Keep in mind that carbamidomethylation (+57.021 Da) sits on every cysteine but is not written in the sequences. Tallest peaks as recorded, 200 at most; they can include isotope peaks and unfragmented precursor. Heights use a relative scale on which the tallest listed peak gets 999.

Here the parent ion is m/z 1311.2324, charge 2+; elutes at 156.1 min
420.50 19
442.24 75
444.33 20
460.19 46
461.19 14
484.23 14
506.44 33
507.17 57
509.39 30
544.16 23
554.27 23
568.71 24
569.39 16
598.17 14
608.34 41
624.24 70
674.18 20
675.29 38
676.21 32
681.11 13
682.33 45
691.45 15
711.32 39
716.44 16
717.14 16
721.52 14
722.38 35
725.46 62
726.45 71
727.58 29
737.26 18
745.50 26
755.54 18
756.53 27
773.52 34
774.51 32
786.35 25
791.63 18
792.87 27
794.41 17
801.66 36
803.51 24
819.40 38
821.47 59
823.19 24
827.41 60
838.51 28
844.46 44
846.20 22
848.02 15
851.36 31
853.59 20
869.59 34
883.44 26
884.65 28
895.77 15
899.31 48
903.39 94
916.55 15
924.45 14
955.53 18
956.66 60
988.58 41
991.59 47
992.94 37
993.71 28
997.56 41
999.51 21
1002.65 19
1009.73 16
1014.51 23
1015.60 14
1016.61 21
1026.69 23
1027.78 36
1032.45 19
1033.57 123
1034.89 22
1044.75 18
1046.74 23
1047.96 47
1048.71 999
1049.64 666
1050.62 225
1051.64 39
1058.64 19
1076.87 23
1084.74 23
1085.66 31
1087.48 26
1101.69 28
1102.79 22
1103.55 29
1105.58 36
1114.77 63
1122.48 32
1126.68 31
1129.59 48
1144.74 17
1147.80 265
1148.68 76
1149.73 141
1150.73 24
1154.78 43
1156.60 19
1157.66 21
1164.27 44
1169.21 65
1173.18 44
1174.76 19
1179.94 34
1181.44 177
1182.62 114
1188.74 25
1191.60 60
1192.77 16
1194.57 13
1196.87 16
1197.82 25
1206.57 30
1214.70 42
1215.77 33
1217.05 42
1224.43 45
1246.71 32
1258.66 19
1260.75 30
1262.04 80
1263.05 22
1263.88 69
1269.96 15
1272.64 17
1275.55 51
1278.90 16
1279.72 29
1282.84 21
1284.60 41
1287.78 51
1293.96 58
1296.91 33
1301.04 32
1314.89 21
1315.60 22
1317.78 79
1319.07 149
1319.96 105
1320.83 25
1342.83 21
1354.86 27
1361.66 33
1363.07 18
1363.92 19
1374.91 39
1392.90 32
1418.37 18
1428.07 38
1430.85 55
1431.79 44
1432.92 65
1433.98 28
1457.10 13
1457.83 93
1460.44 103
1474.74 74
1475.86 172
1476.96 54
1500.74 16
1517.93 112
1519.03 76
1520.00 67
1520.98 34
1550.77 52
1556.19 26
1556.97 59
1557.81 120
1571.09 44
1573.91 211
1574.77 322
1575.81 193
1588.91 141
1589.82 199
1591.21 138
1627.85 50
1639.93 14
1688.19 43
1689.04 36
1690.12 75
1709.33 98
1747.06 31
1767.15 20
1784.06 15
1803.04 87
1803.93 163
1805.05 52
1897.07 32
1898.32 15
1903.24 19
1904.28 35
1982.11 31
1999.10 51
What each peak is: 725.46 y7, 819.40 b7, 821.47 y8-17, 838.51 y8, 1033.57 b9, 1048.71 y10, 1049.64 y10 isotope, 1147.80 y11, 1148.68 y11 isotope, 1181.44 y23(2+), 1191.60 b11, 1192.77 b11 isotope, 1260.75 y12, 1287.78 b12-17, 1317.78 y13, 1361.66 b13, 1430.85 y14, 1431.79 y14 isotope, 1457.83 b14-17, 1474.74 b14, 1517.93 y15, 1519.03 y15 isotope, 1573.91 b15, 1588.91 y16, 1784.06 b17, 1803.04 y18, 1897.07 b18
Leading candidate: LFPSQFVDVASLGLVPLLTGGSLYK
Est. probability: 99%
Mods: none | Matched intensity: 34% | Backbone bonds with an ion: 11 of 24 | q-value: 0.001 | Order taken from the database: L1-F2, P3-V7, D8-V9, P16-L17, T19-K25

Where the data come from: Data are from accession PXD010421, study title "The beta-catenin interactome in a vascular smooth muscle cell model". Derived from Rattus norvegicus. Conditions of this sample: strain: A10 (ATCC CRL-1476); material: aortic vascular smooth muscle cells; medium: high glucose DMEM with 10% fetal bovine serum; treatment: anti-beta-catenin antibody pull-down; extract: immunoprecipitate eluate. The protease used was trypsin. These are CID spectra acquired on LTQ Orbitrap Elite. The fragment scans are low resolution (about ±0.5 m/z).